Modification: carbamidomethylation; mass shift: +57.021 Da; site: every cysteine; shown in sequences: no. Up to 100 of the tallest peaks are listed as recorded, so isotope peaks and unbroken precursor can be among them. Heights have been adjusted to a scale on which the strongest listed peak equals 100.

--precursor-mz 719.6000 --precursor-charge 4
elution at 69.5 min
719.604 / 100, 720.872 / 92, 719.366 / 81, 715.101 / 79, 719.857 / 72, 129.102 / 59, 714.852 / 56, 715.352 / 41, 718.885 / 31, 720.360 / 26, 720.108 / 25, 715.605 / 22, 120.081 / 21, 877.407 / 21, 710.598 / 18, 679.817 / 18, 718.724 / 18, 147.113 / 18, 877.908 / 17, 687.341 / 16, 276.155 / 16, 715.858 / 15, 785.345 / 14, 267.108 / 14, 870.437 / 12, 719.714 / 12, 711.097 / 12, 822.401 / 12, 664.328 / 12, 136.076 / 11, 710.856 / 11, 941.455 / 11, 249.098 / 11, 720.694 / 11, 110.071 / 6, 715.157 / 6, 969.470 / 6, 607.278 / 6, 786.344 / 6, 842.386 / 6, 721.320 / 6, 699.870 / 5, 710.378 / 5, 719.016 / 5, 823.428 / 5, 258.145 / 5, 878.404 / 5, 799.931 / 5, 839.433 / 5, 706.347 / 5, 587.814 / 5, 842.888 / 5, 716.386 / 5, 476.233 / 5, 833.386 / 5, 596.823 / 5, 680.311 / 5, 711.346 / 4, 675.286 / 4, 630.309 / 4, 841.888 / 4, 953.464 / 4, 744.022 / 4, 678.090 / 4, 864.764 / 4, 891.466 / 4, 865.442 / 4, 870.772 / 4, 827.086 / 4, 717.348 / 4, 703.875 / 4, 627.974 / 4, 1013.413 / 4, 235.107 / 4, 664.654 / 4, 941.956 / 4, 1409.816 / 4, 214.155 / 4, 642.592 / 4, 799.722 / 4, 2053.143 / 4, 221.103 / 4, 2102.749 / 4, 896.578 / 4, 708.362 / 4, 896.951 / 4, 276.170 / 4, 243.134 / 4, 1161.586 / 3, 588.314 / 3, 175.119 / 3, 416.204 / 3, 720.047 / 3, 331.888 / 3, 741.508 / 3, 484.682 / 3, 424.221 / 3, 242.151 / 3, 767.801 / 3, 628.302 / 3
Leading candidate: EHEKEVLQKAIEENNNFSKMAEEK with an M+1 precursor
Est. probability: 75%
Next best: EHEKEVLQ(+0.98)KAIEENNNFSKMAEEK - 15%
A deamidated peptide is hard to tell from a heavier isotope of the unmodified one.
Assignments for the first candidate: imm. H at 110.071 | imm. F at 120.081 | y1-H2O at 129.102 | y1 at 147.113 | LQ-CO internal at 214.155 | FS internal at 235.107 | LQ internal at 242.151 | IE internal at 243.134 | b2-H2O at 249.098 | y2-H2O at 258.145 | b2 at 267.108 | y2 at 276.155 | b7-H2O++ at 424.221 | y4 at 476.233 | b10-H2O++ at 587.814 | b10-H2O++ 13C at 588.314 | b10++ at 596.823 | y5 at 607.278 | y16+++ at 627.974 | y18+++ at 708.362 | precursor-H2O++++ at 714.852 | precursor-NH3++++ at 715.101 | precursor-NH3++++ 13C at 715.352 | precursor-NH3++++ 13C2 at 715.605 | precursor-NH3++++ 13C3 at 715.858 | y13++ at 785.345 | y7 at 822.401 | y21+++ at 827.086 | y14-NH3++ at 833.386 | b14++ at 839.433 | y14++ at 841.888 | y14++ 13C at 842.386 | y14++ 13C2 at 842.888 | b7 at 865.442 | y15++ at 877.407 | y15++ 13C at 877.908 | y15++ 13C2 at 878.404 | y16++ at 941.455 | y16++ 13C at 941.956 | b16++ at 953.464 | y8 at 969.470

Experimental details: Material from Homo sapiens was analysed. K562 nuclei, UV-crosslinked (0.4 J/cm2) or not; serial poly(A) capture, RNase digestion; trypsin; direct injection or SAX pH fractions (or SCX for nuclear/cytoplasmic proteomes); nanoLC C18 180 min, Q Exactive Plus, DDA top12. Cleaved with trypsin. Fragmentation mode: HCD.